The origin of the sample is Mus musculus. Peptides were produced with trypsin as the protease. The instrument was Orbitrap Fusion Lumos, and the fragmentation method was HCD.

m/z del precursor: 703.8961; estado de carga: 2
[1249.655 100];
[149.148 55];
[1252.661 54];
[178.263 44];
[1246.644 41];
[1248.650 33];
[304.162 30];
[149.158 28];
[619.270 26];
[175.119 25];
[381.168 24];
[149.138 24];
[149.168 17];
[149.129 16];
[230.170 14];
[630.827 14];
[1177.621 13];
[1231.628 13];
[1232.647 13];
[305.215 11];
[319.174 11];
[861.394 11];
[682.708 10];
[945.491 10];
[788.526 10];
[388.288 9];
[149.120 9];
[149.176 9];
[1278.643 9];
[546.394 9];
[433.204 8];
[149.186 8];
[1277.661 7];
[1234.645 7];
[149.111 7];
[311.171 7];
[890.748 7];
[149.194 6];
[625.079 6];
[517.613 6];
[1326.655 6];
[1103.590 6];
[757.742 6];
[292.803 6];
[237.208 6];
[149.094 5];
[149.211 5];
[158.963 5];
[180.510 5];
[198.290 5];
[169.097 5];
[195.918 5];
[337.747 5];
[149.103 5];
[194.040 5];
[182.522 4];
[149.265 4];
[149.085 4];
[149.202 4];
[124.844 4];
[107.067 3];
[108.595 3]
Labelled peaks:
y1 175.119
y2 304.162
whole tag 305.215
y3 433.204
b2 546.394
y5 619.270
b4 788.526
y7 861.394
Peptide call: K[+304.2071]LLEGEEER
Confidence: favoured